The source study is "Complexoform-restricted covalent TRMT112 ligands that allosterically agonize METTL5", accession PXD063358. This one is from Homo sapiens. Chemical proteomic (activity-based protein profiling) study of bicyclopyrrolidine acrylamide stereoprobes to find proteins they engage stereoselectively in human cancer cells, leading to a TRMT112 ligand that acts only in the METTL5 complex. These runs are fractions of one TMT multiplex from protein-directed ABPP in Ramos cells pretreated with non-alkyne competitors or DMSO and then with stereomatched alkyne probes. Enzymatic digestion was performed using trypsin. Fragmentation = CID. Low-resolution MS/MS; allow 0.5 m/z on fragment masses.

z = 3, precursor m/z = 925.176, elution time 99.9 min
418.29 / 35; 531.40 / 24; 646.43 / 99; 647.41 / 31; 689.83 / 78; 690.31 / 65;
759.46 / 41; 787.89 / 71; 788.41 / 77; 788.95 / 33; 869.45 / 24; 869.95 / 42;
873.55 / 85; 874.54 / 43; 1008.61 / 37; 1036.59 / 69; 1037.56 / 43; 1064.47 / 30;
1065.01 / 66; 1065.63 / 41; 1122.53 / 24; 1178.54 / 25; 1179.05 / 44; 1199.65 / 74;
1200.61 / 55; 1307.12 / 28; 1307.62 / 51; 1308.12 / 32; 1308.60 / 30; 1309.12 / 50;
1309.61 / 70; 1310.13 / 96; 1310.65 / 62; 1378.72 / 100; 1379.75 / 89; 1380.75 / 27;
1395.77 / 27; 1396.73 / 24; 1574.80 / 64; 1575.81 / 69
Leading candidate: [TMTpro]-IIDINYYPVPEAC[Carbamidomethyl]LSNK[TMTpro]R 0.90
Modified residues: a TMTpro tag on the N-terminus, carbamidomethylation on C13 and a TMTpro tag on K17; Formula: C113[13C]14H203N27[15N]4O35S; Calculated monoisotopic mass: 2772.5130 Da; Bond coverage: 8 of 17; From protein: Ribonucleoside-diphosphate reductase large subunit (RRM1, P23921); Protein positions: 480-497; Species: Homo sapiens; Order not shown by the fragments: P8-V9, P10-R18
Fragment matches:
ion	m/z
b1	418.29
b2	531.40
b3	646.43
b3 iso1	647.41
y9++	689.83
b4	759.46
y11++	788.41
y12++	869.95
b5	873.55
b5 iso1	874.54
b6	1036.59
b6 iso1	1037.56
y15++	1065.01
y16++	1122.53
y17++	1179.05
b7	1199.65
b7 iso1	1200.61
y9	1378.72
y9 iso1	1379.75
b9	1395.77
b9 iso1	1396.73
y11	1574.80
y11 iso1	1575.81